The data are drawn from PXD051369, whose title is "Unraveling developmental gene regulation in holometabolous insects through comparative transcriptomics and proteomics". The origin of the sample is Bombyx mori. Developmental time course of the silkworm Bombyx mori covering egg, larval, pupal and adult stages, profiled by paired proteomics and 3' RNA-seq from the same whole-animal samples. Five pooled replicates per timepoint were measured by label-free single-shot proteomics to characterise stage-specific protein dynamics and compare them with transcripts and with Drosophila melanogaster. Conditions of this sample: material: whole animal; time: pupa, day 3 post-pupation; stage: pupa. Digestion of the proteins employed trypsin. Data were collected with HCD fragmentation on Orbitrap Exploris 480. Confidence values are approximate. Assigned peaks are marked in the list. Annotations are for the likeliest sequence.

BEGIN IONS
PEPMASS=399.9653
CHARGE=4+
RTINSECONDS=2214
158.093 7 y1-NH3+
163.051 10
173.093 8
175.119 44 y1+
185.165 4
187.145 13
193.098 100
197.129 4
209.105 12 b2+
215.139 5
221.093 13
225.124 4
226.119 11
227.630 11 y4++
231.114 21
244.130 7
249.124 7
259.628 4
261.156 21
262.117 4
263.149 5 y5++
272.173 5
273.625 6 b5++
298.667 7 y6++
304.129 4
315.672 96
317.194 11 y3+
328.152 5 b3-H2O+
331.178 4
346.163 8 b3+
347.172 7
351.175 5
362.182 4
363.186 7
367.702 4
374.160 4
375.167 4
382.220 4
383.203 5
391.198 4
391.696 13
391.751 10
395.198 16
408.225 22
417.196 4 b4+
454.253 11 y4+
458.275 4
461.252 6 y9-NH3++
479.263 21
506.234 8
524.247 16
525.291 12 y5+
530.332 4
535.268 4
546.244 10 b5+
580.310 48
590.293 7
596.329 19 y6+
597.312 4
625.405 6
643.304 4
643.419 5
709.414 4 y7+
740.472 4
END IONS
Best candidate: AHHAELQTLAAHAAR
Certainty: 0.99
Close rivals: none
Mods: none | Theoretical neutral mass: 1595.8281 Da | Mass error: +2.5 ppm | Matched intensity: 24% | Measured neutral mass: 1595.832 Da | Stretches of unproven order: A1-H2, L6-T8